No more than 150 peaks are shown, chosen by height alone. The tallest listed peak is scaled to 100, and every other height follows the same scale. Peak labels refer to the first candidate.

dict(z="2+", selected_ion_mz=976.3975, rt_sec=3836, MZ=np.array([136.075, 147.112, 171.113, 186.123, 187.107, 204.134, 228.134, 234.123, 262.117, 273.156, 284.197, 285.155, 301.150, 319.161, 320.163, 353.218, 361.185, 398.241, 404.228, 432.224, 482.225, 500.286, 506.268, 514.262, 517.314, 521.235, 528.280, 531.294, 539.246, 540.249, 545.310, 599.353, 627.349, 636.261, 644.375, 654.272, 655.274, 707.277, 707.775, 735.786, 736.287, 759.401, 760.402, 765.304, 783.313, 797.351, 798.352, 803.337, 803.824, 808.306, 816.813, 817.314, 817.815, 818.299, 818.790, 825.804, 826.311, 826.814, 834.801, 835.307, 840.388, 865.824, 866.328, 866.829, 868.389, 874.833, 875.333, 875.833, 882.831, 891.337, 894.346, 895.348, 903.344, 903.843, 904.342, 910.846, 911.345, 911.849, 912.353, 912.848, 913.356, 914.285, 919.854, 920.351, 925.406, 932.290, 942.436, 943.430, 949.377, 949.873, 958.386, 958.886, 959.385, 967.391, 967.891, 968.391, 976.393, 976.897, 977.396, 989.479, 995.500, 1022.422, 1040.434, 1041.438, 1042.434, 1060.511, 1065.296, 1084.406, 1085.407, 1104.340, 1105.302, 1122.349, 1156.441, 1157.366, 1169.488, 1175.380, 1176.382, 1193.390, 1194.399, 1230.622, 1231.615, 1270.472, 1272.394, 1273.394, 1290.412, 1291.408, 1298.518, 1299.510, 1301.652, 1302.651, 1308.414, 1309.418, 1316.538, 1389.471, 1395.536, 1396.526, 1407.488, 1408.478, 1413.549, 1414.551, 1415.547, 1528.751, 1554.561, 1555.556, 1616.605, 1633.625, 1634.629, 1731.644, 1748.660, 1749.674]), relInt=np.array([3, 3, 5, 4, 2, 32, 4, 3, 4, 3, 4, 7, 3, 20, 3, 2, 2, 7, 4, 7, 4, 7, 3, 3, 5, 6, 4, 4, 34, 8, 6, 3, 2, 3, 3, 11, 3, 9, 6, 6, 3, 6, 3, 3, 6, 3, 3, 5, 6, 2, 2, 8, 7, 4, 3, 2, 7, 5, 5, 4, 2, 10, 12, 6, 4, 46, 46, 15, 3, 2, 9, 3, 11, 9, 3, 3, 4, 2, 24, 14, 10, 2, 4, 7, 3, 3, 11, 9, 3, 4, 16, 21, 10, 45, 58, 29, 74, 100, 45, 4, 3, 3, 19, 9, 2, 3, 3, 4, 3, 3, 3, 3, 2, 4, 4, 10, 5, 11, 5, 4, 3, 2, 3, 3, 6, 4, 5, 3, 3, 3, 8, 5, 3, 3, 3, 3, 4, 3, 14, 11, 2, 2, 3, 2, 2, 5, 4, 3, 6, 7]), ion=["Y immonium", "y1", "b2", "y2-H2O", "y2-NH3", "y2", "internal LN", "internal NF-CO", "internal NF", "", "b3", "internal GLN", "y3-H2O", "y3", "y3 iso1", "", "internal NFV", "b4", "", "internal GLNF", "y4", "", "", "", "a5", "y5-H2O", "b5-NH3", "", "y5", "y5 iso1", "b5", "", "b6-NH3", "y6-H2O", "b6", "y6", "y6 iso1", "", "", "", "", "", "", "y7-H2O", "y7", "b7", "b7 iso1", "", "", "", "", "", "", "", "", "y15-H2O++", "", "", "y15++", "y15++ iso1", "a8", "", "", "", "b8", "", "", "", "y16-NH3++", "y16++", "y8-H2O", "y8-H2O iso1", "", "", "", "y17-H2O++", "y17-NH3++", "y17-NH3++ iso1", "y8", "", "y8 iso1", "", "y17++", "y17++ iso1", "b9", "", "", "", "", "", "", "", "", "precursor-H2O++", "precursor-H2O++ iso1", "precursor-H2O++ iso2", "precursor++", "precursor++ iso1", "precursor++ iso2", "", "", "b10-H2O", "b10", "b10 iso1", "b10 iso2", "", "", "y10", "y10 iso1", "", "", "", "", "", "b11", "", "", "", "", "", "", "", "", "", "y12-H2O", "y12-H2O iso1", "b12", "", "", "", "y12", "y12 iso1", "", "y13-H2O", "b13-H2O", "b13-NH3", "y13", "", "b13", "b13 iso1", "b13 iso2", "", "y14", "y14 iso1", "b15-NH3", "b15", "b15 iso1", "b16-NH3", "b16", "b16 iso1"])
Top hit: IGLNFVDAGDEEDGYDGK and a calcium ion in place of two protons (+37.947 Da), position not fixed by the fragments
Est. probability: 0.90
From protein: Outer membrane porin (Pden_2763, A1B5Q3)
Protein positions: 286-303
Observed mass: 1950.780 Da

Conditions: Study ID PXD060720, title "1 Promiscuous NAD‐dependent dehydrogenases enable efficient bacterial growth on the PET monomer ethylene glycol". This one is from Paracoccus denitrificans SD1. Conditions of this sample: material: cells. Digestion: trypsin. Run on Orbitrap Exploris 480, fragmented with HCD.